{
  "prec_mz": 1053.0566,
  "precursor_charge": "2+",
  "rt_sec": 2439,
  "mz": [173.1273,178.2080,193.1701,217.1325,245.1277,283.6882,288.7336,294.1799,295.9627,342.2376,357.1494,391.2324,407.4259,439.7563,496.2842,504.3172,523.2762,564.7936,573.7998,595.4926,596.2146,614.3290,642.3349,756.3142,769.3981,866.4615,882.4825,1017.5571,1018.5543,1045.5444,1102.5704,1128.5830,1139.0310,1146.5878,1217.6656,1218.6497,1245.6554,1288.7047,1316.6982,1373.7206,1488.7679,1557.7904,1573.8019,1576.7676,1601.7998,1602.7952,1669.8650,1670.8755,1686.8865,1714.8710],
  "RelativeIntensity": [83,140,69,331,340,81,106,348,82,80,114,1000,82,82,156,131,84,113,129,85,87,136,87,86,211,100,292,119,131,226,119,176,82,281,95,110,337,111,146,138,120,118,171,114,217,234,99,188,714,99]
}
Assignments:
y2 +FK: 294.18
y3 +P: 391.23
y4 +L: 504.32
b4: 496.28
b6 +C[Carbamidomethyl]L: 769.40
b7 +L: 882.48
b8 +Y: 1045.54
b9 +T: 1146.59
b9^2: 573.80
b10 +V: 1245.66
b11 +A: 1316.70
b12 +G: 1373.72
b14 +NN: 1601.80
b15 +L: 1714.87
b9-H2O: 1128.58
b9-H2O^2: 564.79
b10-H2O^2: 614.33
a10: 1217.67
a11: 1288.70
a14: 1573.80
a15: 1686.89
internal PF-CO: 217.13
internal PF: 245.13
internal AGNN: 357.15
b14 iso1: 1602.80
Sequences that fit:
  RPLEC[Carbamidomethyl]LLYTVAGNNLPFK (99%)
Chemical formula: C96H153N25O26S
Monoisotopic mass: 2104.1139 Da
Cleavages seen: 11 of 17
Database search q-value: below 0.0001
Measured neutral mass: 2104.099 Da
Residues the ladder does not order: R1-E4, C5-L6, F17-K18

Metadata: The sample originates from Flavobacterium johnsoniae UW101. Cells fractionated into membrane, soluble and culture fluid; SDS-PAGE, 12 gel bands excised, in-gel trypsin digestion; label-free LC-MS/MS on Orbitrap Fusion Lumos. Sample conditions: strain: UW101; material: soluble fraction; extract: SDS-PAGE gel bands, trypsin digest. The digest was prepared with trypsin. The experiment used Orbitrap Fusion Lumos as its mass spectrometer.